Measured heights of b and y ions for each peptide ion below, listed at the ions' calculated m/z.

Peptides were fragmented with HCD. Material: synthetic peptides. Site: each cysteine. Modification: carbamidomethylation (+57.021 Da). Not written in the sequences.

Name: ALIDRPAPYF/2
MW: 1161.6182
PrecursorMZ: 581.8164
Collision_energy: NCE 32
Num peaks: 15
166.086 37 y1
185.128 24 b2
329.150 8 y2
333.700 2 b6++
369.219 4 b7++
417.745 8 b8++
426.202 20 y3
569.341 15 b5
594.292 4 y5
666.393 8 b6
737.430 80 b7
750.393 18 y6
865.420 50 y7
978.504 100 y8
997.547 31 b9

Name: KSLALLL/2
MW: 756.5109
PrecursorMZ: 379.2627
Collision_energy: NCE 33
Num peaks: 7
132.102 100 y1
216.134 6 b2
245.186 20 y2
329.218 13 b3
400.255 42 b4
513.340 95 b5
626.424 21 b6

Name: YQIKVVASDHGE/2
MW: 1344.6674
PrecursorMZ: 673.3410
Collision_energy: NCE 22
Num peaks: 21
148.060 25 y1
292.129 100 b2
342.141 27 y3
405.213 43 b3
457.168 8 y4
527.780 30 y10++
533.308 10 b4
544.200 29 y5
571.304 98 b10++
591.809 13 y11++
599.814 61 b11++
615.237 39 y6
632.377 31 b5
714.305 49 y7
731.445 28 b6
802.482 20 b7
813.374 45 y8
889.514 8 b8
941.469 45 y9
1004.541 22 b9
1054.553 51 y10

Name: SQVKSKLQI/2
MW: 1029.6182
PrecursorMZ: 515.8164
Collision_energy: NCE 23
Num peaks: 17
132.102 3 y1
216.098 100 b2
260.160 17 y2
315.166 36 b3
373.245 7 y3
408.271 22 y7++
443.261 5 b4
450.269 63 b8++
472.300 7 y8++
501.340 5 y4
530.293 4 b5
588.372 32 y5
658.388 12 b6
716.466 50 y6
771.472 21 b7
815.535 57 y7
899.531 3 b8

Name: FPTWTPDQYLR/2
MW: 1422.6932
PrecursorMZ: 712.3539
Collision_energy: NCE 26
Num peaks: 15
175.119 6 y1
245.128 22 b2
346.176 19 b3
396.206 3 y6++
532.255 9 b4
579.325 16 y4
633.303 12 b5
638.820 78 y10++
694.352 3 y5
791.405 100 y6
845.383 6 b7
892.452 66 y7
1078.532 44 y8
1179.579 47 y9
1276.632 6 y10

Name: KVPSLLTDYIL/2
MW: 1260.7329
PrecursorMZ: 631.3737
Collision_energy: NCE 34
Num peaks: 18
132.102 72 y1
228.171 28 b2
245.186 50 y2
319.715 8 b6++
325.223 3 b3
370.239 5 b7++
408.249 1 y3
412.255 6 b4
427.753 9 b8++
509.284 8 b9++
525.340 17 b5
565.826 1 b10++
638.424 16 b6
739.471 7 b7
854.498 98 b8
1017.562 100 b9
1034.577 2 y9
1130.646 15 b10

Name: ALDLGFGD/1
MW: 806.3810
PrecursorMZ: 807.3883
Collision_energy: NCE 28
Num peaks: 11
185.128 9 b2
191.066 9 y2
300.155 100 b3
338.135 21 y3
395.156 29 y4
413.239 30 b4
470.261 69 b5
508.240 43 y5
617.329 89 b6
623.267 27 y6
674.351 28 b7